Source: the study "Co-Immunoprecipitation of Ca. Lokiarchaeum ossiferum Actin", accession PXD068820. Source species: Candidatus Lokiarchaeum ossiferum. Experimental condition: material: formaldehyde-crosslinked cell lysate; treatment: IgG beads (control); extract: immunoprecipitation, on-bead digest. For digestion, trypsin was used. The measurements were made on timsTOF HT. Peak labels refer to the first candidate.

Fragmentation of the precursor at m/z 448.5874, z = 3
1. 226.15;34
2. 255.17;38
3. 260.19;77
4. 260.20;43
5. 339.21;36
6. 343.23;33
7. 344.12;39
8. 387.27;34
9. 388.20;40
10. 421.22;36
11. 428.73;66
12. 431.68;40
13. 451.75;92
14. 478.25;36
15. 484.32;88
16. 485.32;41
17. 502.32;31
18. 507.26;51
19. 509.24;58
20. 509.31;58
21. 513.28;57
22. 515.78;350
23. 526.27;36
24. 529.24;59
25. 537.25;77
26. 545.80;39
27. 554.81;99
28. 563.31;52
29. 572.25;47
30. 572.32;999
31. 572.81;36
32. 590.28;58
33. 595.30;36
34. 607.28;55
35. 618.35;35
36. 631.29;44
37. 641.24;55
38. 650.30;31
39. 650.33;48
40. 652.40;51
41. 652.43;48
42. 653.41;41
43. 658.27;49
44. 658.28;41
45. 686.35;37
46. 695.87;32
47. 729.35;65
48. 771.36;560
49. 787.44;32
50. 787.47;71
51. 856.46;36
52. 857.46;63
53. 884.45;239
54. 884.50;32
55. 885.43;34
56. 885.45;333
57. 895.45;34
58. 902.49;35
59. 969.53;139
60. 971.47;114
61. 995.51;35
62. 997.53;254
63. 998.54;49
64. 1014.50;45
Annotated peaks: 260.20 y2 +LK; 502.32 y4 +EI; 902.49 y7 +DRE; 451.75 y7^2+; 515.78 y8^2+ +Q; 572.32 y9^2+ +L; 971.47 b8; 507.26 y8-NH3^2+; 563.31 y9-H2O^2+; 513.28 int LQDR; 529.24 int QDRE
Putative peptide: SILQDREEILK (0.99)
Modifications: none
Formula: C58H102N16O20
Calculated mass: 1342.7456 Da
Error: -3.9 ppm
Explained intensity: 33%
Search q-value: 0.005
Source protein: Uncharacterized protein (NEF87_002058, A0ABY6HQJ0)
Measured neutral mass: 1342.740 Da
Order not fixed by the main ion series: S1-I2, D5-E7, L10-K11